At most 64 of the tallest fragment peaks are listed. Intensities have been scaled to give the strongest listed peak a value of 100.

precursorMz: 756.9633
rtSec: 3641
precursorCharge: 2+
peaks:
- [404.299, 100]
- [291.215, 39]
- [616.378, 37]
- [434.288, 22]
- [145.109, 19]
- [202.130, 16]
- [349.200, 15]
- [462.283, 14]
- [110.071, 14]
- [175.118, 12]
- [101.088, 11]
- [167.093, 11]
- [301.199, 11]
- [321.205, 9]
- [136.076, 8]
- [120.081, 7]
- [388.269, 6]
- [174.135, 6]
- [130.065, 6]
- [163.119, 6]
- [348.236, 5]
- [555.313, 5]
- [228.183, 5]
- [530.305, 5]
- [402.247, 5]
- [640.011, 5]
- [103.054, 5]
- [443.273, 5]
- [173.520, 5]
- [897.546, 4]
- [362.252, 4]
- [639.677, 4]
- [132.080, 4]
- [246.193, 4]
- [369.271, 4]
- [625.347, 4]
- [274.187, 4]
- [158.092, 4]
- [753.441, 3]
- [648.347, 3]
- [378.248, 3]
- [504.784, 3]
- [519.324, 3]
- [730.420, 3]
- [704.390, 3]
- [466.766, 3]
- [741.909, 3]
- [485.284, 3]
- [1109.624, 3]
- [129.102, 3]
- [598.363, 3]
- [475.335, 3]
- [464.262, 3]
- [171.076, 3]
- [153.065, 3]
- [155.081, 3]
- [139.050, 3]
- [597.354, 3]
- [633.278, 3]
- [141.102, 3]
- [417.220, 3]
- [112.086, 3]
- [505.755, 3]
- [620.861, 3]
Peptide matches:
1. [iTRAQ4plex]-GFIYK[iTRAQ4plex]PDLK[iTRAQ4plex] (confidence 99%)
Elemental formula: C65[13C]9H117N14[15N]3O16
Matched intensity: 62%
Bonds covered: 8 of 8
Protein: Fibrillin-1 (FBN1, P35555)
Position in protein: 795-803
Organism: Homo sapiens
Residues the ladder does not order: none
Interpreted peaks: y2 at 404.299, y1 at 291.215, y4 at 616.378, a3 at 434.288, intact tag at 145.109, b1 at 202.130, b2 at 349.200, b3 at 462.283, a2 at 321.205, imm(Y) at 136.076, imm(F) at 120.081, a1 at 174.135, b7 2+ at 555.313, b5 at 897.546, b4 at 625.347, y1-NH3 at 274.187, internal-YK[iTRAQ4plex]PD at 648.347, y3 at 519.324, internal-K[iTRAQ4plex]PD at 485.284, b7 at 1109.624, y4-H2O at 598.363, a4 at 597.354

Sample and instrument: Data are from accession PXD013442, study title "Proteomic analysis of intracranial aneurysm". The sample under study is from Homo sapiens. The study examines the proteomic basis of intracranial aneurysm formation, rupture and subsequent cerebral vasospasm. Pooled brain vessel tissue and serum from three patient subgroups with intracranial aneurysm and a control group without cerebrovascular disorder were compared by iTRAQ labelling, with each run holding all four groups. The digest was prepared with trypsin. Instrument: LTQ Orbitrap; fragmentation: HCD.